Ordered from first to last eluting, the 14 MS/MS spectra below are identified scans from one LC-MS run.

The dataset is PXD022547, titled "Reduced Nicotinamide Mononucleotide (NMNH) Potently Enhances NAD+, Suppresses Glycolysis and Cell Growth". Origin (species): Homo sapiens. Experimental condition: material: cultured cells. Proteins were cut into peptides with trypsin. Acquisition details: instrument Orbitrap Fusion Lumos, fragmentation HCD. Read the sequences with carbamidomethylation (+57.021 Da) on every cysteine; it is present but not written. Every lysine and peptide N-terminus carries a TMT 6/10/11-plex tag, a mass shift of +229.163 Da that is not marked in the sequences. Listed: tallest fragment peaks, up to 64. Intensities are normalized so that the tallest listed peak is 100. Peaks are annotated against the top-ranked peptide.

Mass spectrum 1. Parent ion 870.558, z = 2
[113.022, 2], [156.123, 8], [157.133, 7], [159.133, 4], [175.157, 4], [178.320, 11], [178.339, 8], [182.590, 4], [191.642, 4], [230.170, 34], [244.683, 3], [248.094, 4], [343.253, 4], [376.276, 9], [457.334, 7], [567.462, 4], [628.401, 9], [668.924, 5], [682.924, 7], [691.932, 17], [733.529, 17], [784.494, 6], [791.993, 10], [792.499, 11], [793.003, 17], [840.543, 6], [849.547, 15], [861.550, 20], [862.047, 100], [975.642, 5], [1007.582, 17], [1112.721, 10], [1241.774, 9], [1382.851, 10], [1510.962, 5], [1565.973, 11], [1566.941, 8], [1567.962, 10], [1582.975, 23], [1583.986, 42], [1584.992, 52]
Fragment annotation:
  376.276 y1 +K
  733.529 y2 +K
  975.642 y4 +LE
  1112.721 y5 +H
  1241.774 y6 +E
  343.253 b1 +I
  628.401 b3 +RE
  1007.582 b6 +HLE
  682.924 b7 2+ +K
  861.550 precursor-H2O 2+
  862.047 precursor-NH3 2+
  230.170 tag ion
Best match: IREHLEKK
Posterior probability: 0.99
Mods: only the fixed ones
Cleavages seen: 6 of 7
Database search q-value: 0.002

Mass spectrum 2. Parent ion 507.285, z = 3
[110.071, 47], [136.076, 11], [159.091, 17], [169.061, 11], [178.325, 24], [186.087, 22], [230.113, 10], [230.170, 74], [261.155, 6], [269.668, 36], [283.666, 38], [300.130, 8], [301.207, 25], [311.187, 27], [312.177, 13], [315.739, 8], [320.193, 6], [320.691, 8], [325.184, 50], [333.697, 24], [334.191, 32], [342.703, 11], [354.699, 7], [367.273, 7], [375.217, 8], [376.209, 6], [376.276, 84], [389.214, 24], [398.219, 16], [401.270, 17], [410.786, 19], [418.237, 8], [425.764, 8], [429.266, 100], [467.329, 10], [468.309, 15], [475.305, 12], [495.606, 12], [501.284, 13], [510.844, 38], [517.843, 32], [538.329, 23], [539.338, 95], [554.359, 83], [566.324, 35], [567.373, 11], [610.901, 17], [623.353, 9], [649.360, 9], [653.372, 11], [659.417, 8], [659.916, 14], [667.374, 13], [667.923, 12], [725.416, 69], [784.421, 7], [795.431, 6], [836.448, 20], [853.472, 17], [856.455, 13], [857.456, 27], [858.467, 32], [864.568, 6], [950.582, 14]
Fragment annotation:
  376.276 y1 +K
  539.338 y2 +Y
  725.416 y3 +W
  853.472 y4 +Q
  301.207 b1 +A
  429.266 b2 +Q
  566.324 b3 +H
  283.666 b3 2+
  667.374 b4 +T
  334.191 b4 2+
  795.431 b5 +Q
  398.219 b5 2+
  354.699 y3-NH3 2+
  836.448 y4-NH3
  649.360 b4-H2O
  325.184 b4-H2O 2+
  389.214 b5-H2O 2+
  401.270 a2
  538.329 a3
  501.284 precursor-H2O 3+
  230.113 internal TQ
  110.071 H immonium
  136.076 Y immonium
  159.091 W immonium
  230.170 tag ion
Best match: AQHTQWYK
Posterior probability: 0.99
Mods: only the fixed ones
Cleavages seen: 7 of 7
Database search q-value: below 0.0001

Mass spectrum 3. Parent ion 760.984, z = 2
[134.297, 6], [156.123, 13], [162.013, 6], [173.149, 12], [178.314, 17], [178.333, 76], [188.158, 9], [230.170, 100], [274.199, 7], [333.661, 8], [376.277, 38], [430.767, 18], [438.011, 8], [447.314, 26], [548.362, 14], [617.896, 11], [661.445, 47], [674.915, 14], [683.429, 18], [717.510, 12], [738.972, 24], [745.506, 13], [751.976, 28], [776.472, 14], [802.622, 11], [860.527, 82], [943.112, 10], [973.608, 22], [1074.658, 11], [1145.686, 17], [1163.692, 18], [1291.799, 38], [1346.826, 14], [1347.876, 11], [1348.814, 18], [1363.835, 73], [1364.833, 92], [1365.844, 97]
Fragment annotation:
  376.277 y1 +K
  447.314 y2 +A
  548.362 y3 +T
  661.445 y4 +L
  776.472 y5 +D
  617.896 y7 2+ +TK
  745.506 b3 +GTK
  860.527 b4 +D
  430.767 b4 2+
  973.608 b5 +L
  1074.658 b6 +T
  1145.686 b7 +A
  717.510 a3
  751.976 precursor-H2O 2+
  230.170 tag ion
Best match: GTKDLTAK
Posterior probability: 0.99
Mods: only the fixed ones
Cleavages seen: 6 of 7
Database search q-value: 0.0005

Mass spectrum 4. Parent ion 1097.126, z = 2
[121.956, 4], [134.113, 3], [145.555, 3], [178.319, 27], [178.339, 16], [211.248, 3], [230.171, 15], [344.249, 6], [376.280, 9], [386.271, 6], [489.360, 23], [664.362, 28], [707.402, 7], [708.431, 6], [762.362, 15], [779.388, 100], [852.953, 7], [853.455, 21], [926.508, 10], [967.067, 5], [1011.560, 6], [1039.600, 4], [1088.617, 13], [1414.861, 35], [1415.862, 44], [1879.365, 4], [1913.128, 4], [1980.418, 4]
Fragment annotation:
  376.280 y1 +K
  489.360 y2 +I
  1414.861 y8
  386.271 b1 +R
  664.362 b3 +YD
  779.388 b4 +D
  852.953 b10 2+
  762.362 b4-NH3
  1088.617 precursor-NH3 2+
  230.171 tag ion
  1415.862 y8 isotope
Best match: RYDDPEVQKDIK
Posterior probability: 0.90
Mods: only the fixed ones
Cleavages seen: 5 of 11
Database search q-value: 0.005

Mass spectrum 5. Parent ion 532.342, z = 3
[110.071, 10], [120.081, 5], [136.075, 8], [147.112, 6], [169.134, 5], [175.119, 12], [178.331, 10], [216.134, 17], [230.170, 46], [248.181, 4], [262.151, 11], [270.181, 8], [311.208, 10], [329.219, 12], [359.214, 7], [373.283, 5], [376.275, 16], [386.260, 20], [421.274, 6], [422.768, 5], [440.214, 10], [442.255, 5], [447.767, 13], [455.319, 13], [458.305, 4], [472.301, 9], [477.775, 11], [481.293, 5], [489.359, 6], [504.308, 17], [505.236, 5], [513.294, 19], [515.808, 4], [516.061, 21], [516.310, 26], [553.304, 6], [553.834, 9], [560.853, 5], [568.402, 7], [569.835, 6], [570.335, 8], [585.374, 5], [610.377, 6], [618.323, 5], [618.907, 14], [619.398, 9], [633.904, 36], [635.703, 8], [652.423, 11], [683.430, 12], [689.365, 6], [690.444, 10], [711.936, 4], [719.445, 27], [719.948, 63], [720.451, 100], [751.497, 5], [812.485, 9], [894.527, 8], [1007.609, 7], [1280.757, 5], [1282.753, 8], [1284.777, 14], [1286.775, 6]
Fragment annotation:
  376.275 y1 +K
  489.359 y2 +L
  652.423 y3 +Y
  751.497 y4 +V
  618.907 y7 2+ +AGK
  359.214 b1 +E
  422.768 b4 2+ +AGK
  472.301 b5 2+ +V
  553.834 b6 2+ +Y
  610.377 b7 2+ +L
  136.075 Y immonium
  230.170 tag ion
Best match: EAGKVYLK
Posterior probability: 0.90
Mods: only the fixed ones
Cleavages seen: 5 of 7
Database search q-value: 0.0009

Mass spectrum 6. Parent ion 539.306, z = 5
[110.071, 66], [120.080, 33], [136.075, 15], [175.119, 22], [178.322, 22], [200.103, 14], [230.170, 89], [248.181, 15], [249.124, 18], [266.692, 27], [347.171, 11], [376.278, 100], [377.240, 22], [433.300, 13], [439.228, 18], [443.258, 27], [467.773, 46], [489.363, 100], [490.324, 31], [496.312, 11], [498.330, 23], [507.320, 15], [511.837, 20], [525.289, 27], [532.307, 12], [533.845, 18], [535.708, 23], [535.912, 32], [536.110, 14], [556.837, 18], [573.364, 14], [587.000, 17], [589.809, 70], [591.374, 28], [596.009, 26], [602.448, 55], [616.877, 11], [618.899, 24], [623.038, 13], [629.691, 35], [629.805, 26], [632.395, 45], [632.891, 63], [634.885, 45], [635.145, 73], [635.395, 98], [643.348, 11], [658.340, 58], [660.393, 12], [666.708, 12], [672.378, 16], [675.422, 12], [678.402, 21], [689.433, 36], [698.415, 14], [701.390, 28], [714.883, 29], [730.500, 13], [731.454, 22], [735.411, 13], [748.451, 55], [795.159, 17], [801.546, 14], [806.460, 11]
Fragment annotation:
  175.119 y1 +R
  266.692 y2 2+ +K
  467.773 y5 2+ +LCE
  525.289 y6 2+ +D
  589.809 y7 2+ +E
  658.340 y8 2+ +H
  439.228 y8 3+
  714.883 y9 2+ +L
  596.009 y10 3+ +K
  629.691 y11 3+ +T
  672.378 y12 3+ +Q
  701.390 y13 3+ +S
  377.240 b1 +F
  490.324 b2 +L
  591.374 b3 +T
  678.402 b4 +S
  806.460 b5 +Q
  632.891 b7 2+ +TK
  689.433 b8 2+ +L
  587.000 b11 3+ +HED
  573.364 b3-H2O
  660.393 b4-H2O
  535.708 precursor-H2O 5+
  110.071 H immonium
  120.080 F immonium
  230.170 tag ion
  535.912 precursor-H2O 5+ isotope
  536.110 precursor-H2O 5+ 2nd isotope
Best match: FLTSQTKLHEDLCEKR
Posterior probability: 0.99
Mods: only the fixed ones
Cleavages seen: 13 of 15
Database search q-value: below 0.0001

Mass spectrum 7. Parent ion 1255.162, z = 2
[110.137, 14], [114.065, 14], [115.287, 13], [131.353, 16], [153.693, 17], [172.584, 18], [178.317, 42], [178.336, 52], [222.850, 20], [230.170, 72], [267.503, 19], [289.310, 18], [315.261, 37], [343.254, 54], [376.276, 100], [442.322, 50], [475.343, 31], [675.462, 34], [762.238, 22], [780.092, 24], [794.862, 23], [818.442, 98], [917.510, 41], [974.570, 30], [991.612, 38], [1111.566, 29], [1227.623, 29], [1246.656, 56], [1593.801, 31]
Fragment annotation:
  376.276 y1 +K
  475.343 y2 +V
  675.462 y4 +SL
  991.612 y7 +STQ
  343.254 b1 +I
  442.322 b2 +V
  818.442 b6
  917.510 b7 +V
  974.570 y7-NH3
  315.261 a1
  1246.656 precursor-NH3 2+
  230.170 tag ion
Best match: IVSSSDVGHDEYSTQSLVK
Posterior probability: 0.90
Mods: only the fixed ones
Cleavages seen: 8 of 18
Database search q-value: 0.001

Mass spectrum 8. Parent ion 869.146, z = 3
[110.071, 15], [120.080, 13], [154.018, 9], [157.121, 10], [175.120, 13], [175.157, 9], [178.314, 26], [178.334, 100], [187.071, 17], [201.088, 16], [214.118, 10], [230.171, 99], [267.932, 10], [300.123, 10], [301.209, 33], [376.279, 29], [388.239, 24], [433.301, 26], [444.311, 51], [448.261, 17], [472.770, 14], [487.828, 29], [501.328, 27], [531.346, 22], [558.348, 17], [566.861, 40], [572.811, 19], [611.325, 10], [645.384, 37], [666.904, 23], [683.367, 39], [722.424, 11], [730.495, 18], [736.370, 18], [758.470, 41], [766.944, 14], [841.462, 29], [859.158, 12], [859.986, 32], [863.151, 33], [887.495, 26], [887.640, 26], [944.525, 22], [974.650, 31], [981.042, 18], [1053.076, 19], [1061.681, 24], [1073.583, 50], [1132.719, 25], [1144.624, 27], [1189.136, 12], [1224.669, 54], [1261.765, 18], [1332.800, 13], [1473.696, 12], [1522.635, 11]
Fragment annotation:
  376.279 y1 +K
  433.301 y2 +G
  444.311 y4 2+ +PK
  974.650 y5 +S
  487.828 y5 2+
  1061.681 y6 +S
  531.346 y6 2+
  1132.719 y7 +A
  566.861 y7 2+
  1261.765 y8 +E
  1332.800 y9 +A
  666.904 y9 2+
  766.944 y11 2+ +AE
  859.986 y13 2+ +GE
  981.042 y15 2+ +LE
  1053.076 y17 2+ +GS
  301.209 b1 +A
  388.239 b2 +S
  501.328 b3 +L
  558.348 b4 +G
  645.384 b5 +S
  758.470 b6 +L
  944.525 b8 +EG
  1073.583 b9 +E
  1144.624 b10 +A
  722.424 y10-H2O 2+
  863.151 precursor-H2O 3+
  187.071 internal EG
  201.088 internal EA
  230.171 tag ion
Best match: ASLGSLEGEAEAEASSPKGK
Posterior probability: 0.99
Mods: only the fixed ones
Cleavages seen: 18 of 19
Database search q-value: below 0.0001

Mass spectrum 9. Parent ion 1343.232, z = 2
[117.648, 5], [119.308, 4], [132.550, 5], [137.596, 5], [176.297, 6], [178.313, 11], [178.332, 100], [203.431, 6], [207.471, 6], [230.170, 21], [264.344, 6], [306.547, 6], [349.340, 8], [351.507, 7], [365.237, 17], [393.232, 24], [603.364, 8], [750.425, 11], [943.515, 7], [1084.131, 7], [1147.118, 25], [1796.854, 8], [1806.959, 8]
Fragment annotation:
  1806.959 y12
  1147.118 y16 2+
  393.232 b1 +Y
  603.364 b3 +PL
  750.425 b4 +F
  365.237 a1
  230.170 tag ion
Best match: YPLFEGQETGKKETIEE
Posterior probability: 0.90
Mods: only the fixed ones
Cleavages seen: 4 of 16
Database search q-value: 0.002

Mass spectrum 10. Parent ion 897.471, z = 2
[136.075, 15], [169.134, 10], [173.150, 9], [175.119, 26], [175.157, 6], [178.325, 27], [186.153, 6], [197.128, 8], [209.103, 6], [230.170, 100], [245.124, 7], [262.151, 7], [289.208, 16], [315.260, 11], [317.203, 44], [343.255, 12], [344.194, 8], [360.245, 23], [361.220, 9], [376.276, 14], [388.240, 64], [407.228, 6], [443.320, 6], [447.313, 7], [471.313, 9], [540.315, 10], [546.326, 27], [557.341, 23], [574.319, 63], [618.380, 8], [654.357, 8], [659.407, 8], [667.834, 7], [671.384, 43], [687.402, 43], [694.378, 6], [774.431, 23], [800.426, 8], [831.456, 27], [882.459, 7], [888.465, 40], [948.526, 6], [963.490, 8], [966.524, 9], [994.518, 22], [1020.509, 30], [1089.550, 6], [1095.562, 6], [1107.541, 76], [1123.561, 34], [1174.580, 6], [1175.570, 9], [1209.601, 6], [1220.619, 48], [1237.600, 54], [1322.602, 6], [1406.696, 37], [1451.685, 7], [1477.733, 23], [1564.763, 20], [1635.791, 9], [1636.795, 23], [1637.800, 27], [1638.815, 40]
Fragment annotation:
  175.119 y1 +R
  262.151 y2 +S
  361.220 y3 +V
  557.341 y5 +PV
  671.384 y6 +N
  800.426 y7 +E
  963.490 y8 +Y
  1020.509 y9 +G
  1107.541 y10 +S
  1220.619 y11 +L
  1406.696 y12 +W
  1477.733 y13 +A
  317.203 b1 +S
  388.240 b2 +A
  574.319 b3 +W
  687.402 b4 +L
  774.431 b5 +S
  831.456 b6 +G
  994.518 b7 +Y
  1123.561 b8 +E
  1237.600 b9 +N
  245.124 y2-NH3
  344.194 y3-NH3
  540.315 y5-NH3
  654.357 y6-NH3
  289.208 a1
  360.245 a2
  546.326 a3
  659.407 a4
  966.524 a7
  1095.562 a8
  888.465 precursor-H2O 2+
  169.134 internal PV-CO
  197.128 internal PV
  136.075 Y immonium
  230.170 tag ion
Best match: SAWLSGYENPVVSR
Posterior probability: 0.99
Mods: only the fixed ones
Cleavages seen: 12 of 13
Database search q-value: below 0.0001

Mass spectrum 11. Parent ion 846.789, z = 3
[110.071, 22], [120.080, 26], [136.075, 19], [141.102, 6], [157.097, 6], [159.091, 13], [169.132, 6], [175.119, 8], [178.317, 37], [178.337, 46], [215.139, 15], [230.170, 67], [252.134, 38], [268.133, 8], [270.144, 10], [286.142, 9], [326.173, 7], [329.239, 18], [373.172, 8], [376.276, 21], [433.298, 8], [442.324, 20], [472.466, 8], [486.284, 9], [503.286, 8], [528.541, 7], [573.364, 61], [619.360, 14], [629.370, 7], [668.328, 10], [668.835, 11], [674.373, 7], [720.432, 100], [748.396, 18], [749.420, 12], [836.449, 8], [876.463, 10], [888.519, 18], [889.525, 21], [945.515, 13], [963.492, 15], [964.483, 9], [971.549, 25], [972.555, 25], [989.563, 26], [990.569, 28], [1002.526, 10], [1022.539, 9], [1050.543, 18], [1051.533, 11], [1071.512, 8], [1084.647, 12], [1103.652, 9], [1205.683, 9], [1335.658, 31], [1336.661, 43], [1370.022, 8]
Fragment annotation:
  619.360 y4
  748.396 y5 +E
  876.463 y6 +Q
  963.492 y7 +S
  1335.658 y11
  668.328 y11 2+
  329.239 b1 +V
  442.324 b2 +L
  573.364 b3 +M
  720.432 b4 +F
  888.519 b6 +PA
  989.563 b7 +T
  971.549 b7-H2O
  1084.647 b8-H2O
  252.134 internal PAT-H2O
  270.144 internal PAT
  286.142 internal TPS
  373.172 internal PSTS
  120.080 F immonium
  230.170 tag ion
  668.835 y11 2+ isotope
  972.555 b7-H2O isotope
  990.569 b7 isotope
  1336.661 y11 isotope
Best match: VLMFPATLTPSTSSQEKADG
Posterior probability: 0.99
Mods: only the fixed ones
Cleavages seen: 11 of 19
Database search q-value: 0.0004

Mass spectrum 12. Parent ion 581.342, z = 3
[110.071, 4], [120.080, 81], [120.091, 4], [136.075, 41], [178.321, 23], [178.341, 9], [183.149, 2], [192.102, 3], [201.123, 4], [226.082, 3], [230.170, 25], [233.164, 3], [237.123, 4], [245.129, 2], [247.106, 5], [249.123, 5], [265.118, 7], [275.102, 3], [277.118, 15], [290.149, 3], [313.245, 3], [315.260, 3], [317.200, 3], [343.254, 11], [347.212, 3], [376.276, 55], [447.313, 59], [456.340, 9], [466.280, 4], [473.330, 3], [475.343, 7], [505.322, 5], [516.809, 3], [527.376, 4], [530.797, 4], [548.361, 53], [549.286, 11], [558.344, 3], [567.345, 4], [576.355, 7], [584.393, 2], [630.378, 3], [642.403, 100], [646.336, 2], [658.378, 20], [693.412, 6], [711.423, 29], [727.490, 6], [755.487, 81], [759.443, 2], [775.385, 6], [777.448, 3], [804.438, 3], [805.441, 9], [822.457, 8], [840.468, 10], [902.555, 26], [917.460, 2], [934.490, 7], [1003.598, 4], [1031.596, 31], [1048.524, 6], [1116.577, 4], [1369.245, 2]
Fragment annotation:
  376.276 y1 +K
  447.313 y2 +A
  548.361 y3 +T
  711.423 y4 +Y
  840.468 y5 +E
  343.254 b1 +I
  456.340 b2 +I
  527.376 b3 +A
  642.403 b4 +D
  755.487 b5 +I
  902.555 b6 +F
  1031.596 b7 +E
  693.412 y4-H2O
  347.212 y4-H2O 2+
  822.457 y5-H2O
  315.260 a1
  727.490 a5
  1003.598 a7
  237.123 internal YT-CO
  247.106 internal YT-H2O
  249.123 internal FE-CO
  265.118 internal YT
  277.118 internal FE
  120.080 F immonium
  136.075 Y immonium
  230.170 tag ion
Best match: IIADIFEYTAK
Posterior probability: 0.99
Mods: only the fixed ones
Cleavages seen: 10 of 10
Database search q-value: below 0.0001

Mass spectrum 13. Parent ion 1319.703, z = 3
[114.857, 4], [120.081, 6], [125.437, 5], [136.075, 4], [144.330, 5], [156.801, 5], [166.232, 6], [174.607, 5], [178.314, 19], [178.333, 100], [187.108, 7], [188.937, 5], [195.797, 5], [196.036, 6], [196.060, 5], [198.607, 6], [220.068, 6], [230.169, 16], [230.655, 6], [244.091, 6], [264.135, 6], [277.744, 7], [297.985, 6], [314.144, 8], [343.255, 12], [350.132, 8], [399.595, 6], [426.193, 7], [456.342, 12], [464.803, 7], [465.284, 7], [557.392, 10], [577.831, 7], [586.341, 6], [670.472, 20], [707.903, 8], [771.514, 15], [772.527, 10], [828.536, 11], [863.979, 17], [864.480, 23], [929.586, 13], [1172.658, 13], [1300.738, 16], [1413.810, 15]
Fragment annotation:
  343.255 b1 +I
  456.342 b2 +I
  557.392 b3 +T
  670.472 b4 +I
  771.514 b5 +T
  828.536 b6 +G
  929.586 b7 +T
  1172.658 b9 +QD
  1300.738 b10 +Q
  1413.810 b11 +I
  314.144 internal QNA
  350.132 internal YAD
  120.081 F immonium
  136.075 Y immonium
  230.169 tag ion
Best match: IITITGTQDQIQNAQYLLQNSVKQYADVEGF
Posterior probability: 0.90
Mods: only the fixed ones
Cleavages seen: 10 of 30
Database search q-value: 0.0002

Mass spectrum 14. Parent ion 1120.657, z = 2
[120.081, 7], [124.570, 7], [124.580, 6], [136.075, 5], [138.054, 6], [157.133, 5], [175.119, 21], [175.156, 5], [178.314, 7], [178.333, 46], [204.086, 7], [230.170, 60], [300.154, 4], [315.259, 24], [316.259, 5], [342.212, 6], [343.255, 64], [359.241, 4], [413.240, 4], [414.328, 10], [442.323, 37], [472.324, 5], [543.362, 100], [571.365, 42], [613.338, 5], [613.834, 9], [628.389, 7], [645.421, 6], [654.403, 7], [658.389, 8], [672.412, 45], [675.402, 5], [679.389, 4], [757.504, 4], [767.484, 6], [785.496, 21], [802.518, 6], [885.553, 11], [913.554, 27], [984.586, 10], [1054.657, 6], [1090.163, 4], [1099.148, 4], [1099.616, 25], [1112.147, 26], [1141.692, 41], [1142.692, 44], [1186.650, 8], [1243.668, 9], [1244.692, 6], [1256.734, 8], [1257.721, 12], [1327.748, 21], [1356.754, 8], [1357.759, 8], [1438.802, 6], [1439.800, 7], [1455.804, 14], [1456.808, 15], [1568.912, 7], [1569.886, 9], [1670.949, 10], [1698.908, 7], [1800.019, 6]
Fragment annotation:
  175.119 y1 +R
  359.241 y3 +LA
  472.324 y4 +L
  543.362 y5 +A
  658.389 y6 +D
  1054.657 y10
  1141.692 y11 +S
  1256.734 y12 +D
  1327.748 y13 +A
  1455.804 y14 +Q
  1568.912 y15 +L
  343.255 b1 +L
  442.323 b2 +V
  571.365 b3 +E
  672.412 b4 +T
  785.496 b5 +L
  913.554 b6 +Q
  984.586 b7 +A
  1099.616 b8 +D
  1186.650 b9 +S
  1243.668 b10 +G
  1356.754 b11 +L
  342.212 y3-NH3
  1438.802 y14-NH3
  654.403 b4-H2O
  767.484 b5-H2O
  315.259 a1
  414.328 a2
  757.504 a5
  1112.147 precursor-NH3 2+
  300.154 internal LDA
  413.240 internal LLDA
  230.170 tag ion
  1142.692 y11 isotope
  1357.759 b11 isotope
  1439.800 y14-NH3 isotope
  1456.808 y14 isotope
Best match: LVETLQADSGLLLDALLAR
Posterior probability: 0.99
Mods: only the fixed ones
Cleavages seen: 16 of 18
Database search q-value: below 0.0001